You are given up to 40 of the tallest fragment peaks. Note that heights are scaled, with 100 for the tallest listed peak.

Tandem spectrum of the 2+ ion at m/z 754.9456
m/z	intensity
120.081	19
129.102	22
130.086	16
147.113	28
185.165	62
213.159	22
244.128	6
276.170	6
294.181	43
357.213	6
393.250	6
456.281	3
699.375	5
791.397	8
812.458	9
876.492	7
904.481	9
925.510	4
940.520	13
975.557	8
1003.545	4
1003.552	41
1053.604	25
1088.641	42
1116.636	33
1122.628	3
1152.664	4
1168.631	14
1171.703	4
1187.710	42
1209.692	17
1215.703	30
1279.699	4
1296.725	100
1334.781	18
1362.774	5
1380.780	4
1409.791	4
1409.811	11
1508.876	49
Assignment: KN(+0.98)RIAIYELLFK
Confidence: 85%
Other candidates: other, probability 15%
Formula: C72H117N17O18
Error: +0.3 ppm
Intensity explained: 39%
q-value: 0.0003
Precursor neutral mass: 1507.877 Da
Peaks accounted for:
120.081 → Imm-F
129.102 → y1-H2O
130.086 → y1-NH3
147.113 → y1
244.128 → b2
276.170 → y2-H2O
294.181 → y2
812.458 → y6
1187.710 → a10
1215.703 → b10
1334.781 → a11
1362.774 → b11
1380.780 → y11
1508.876 → precursor

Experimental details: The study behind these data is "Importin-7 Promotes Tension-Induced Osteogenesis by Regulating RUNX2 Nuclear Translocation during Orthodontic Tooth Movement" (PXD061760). Species sampled: Rattus norvegicus. Sample details: material: bone marrow mesenchymal stem cells (lysate); pull-down: anti-IPO7 antibody; extract: immunoprecipitate. Enzyme used for proteolysis: trypsin. Instrument used: Q Exactive. Fragments with a clear isotope pattern were recalculated as singly charged ions.